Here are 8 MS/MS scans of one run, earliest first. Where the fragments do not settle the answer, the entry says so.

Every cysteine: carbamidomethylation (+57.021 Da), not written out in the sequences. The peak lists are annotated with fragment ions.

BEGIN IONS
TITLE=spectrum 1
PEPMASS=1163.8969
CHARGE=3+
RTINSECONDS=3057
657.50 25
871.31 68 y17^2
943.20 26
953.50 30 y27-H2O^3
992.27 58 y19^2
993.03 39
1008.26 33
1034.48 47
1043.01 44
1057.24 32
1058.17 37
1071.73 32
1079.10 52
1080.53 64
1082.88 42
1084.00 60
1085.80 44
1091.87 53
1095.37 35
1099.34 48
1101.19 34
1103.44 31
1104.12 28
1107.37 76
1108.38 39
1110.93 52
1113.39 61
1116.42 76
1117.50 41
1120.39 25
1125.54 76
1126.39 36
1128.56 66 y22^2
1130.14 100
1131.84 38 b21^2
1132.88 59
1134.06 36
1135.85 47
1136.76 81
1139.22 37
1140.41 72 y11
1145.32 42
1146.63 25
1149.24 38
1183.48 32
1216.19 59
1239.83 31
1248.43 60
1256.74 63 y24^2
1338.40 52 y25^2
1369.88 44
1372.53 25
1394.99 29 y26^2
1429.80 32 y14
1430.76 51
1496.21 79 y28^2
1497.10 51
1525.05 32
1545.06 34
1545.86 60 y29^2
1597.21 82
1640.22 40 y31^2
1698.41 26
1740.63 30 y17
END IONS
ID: IPSTVDSNYQQSSVNQPVN(deam)AMSSQAANARPTPK picked at isotope +1
Conf.: fairly confident, 85%
Share of listed intensity explained: 24%
Cleavages seen: 12 of 32
Residues the ladder does not order: I1-P2, S3-T4, D6-S7, S12-V14, N15-Q16, P17-N19, A20-M21, S23-K33

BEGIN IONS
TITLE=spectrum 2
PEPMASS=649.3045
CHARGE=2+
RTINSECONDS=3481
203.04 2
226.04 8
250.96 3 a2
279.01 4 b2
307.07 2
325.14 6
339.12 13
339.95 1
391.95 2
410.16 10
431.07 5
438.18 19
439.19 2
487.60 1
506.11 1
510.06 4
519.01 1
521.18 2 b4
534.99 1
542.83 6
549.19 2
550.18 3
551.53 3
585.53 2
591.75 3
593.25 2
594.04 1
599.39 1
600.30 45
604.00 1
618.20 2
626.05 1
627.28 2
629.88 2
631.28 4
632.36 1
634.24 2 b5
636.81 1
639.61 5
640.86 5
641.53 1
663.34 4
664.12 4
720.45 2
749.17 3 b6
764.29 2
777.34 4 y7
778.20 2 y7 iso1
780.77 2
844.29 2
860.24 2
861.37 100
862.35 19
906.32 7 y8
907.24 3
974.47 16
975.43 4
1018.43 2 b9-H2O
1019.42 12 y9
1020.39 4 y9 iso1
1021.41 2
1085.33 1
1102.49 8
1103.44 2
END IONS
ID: FMIELDGTEN(deam)K
Conf.: leaning, 75%

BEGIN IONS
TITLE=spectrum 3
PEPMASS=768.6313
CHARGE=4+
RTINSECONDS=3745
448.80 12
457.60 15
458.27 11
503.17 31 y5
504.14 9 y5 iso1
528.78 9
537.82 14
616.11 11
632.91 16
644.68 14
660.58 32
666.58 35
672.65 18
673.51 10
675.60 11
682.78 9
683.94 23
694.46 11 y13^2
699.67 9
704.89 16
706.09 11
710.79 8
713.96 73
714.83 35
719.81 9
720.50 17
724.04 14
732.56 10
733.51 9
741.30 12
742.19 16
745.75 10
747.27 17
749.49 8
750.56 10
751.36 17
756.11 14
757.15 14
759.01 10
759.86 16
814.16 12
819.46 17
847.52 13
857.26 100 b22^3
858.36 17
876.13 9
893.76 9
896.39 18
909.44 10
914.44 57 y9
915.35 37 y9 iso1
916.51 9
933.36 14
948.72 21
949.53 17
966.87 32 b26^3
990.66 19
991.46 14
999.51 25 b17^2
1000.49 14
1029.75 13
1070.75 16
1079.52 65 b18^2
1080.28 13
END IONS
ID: KAGHPFM(ox)WN(deam)QHLGYVLTCPSNLGTGLR
Conf.: doubtful, 35%
Could also be: KAGHPFM(ox)WNQ(deam)HLGYVLTCPSNLGTGLR, doubtful, 25%; KAGHP(ox)FMWN(deam)QHLGYVLTCPSNLGTGLR, doubtful, 5%
Localization is not certain.

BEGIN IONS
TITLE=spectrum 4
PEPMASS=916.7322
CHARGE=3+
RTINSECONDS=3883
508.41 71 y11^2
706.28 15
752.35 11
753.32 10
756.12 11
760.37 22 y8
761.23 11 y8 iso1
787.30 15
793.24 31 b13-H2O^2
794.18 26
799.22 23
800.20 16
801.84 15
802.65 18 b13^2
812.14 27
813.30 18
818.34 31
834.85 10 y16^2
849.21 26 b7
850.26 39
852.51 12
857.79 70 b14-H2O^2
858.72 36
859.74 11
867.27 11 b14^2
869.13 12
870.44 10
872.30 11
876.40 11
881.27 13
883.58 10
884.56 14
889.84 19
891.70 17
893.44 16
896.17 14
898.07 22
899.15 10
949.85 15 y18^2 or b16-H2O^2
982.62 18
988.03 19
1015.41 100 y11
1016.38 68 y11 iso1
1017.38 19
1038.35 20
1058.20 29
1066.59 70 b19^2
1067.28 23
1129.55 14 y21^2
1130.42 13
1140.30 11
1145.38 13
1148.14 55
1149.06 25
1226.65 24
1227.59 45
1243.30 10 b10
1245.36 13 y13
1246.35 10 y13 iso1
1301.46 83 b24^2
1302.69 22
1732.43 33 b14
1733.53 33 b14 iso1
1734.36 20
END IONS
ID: MTEQPMMCAYCVTEPSAGSDVAAIK picked at isotope +1
Conf.: tentative, 60%
Could also be: MTEQ(deam)PMMCAYCVTEPSAGSDVAAIK, doubtful, 20%
The extra dalton could be deamidation or an isotope peak.

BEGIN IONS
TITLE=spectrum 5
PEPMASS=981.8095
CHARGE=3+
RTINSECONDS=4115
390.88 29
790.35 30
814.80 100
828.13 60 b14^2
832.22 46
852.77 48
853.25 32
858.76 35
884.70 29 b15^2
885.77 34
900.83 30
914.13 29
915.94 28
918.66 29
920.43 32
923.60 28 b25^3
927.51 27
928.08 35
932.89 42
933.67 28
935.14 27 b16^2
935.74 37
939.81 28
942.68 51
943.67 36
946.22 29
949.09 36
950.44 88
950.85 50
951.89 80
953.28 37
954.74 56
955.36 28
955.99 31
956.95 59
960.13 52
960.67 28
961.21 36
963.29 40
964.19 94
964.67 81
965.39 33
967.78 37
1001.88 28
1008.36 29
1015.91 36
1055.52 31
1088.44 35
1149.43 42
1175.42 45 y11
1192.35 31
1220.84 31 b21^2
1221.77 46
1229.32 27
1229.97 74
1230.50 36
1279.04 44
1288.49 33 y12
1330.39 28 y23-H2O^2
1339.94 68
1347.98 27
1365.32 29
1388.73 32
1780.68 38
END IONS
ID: AGHPFM(ox)WNQHLGYVLTCPSNLGTGLR picked at isotope +1
Conf.: doubtful, 30%
Could also be: AGHPFM(ox)WN(deam)QHLGYVLTCPSNLGTGLR, doubtful, 5%; AGHPFM(ox)WNQ(deam)HLGYVLTCPSNLGTGLR, doubtful, 5%

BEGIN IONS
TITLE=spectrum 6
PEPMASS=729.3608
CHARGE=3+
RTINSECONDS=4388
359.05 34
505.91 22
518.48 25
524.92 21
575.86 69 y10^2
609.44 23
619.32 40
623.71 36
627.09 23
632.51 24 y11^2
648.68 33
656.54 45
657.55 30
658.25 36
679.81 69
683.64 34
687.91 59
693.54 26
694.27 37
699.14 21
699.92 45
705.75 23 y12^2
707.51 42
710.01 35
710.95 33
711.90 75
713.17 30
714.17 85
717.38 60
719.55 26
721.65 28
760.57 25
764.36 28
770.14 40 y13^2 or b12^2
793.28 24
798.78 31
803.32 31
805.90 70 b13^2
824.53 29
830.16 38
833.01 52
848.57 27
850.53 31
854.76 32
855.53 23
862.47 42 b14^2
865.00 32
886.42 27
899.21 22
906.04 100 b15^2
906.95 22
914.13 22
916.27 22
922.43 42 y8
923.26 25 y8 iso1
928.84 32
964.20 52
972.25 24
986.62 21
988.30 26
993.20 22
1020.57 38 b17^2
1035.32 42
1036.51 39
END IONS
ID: KIEFEQ(deam)FLPMM(ox)QAISNN(deam)K
Conf.: doubtful, 25%
Could also be: KIEFEQFLPMM(ox)Q(deam)AISNN(deam)K, doubtful, 20%; KIEFEQ(deam)FLPMM(ox)QAISN(deam)NK, doubtful, 15%; KIEFEQFLPMM(ox)Q(deam)AISN(deam)NK, doubtful, 10%
Localization is not certain.

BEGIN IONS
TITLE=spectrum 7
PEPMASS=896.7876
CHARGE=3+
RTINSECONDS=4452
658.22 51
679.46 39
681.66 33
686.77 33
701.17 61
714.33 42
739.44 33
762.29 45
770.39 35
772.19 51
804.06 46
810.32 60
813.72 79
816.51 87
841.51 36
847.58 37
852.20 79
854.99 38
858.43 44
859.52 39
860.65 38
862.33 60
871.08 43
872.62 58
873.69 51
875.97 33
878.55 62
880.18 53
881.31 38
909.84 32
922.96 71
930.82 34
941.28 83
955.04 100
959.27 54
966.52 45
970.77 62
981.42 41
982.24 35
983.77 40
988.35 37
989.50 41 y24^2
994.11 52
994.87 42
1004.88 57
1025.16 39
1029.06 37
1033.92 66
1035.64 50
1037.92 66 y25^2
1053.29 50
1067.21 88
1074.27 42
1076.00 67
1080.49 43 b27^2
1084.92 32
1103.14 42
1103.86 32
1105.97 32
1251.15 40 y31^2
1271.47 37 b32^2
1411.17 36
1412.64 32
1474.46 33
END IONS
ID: GEAGAVGAPGSAGASGPGGLPGERGAAGIPGGK picked at isotope +1
Conf.: doubtful, 35%

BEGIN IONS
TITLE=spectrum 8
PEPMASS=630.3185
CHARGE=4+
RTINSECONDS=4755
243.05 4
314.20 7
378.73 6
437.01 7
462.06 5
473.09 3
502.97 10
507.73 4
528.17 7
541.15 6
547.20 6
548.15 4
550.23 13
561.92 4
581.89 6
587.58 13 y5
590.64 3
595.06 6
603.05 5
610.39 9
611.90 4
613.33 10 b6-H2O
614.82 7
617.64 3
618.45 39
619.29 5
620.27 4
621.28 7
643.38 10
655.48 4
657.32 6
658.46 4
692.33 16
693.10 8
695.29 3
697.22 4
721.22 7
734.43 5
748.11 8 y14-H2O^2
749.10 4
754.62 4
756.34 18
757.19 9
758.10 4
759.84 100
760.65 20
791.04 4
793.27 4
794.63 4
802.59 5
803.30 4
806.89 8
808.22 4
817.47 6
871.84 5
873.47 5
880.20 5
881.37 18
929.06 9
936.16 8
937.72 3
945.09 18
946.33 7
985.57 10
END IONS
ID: NDGGMRENMATLMVLEPAVIVEK picked at isotope +1
Conf.: doubtful, 35%

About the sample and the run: Proteolysis: trypsin. The fragments were produced by CID. Fragment masses are of low resolution, good to about 0.5 m/z.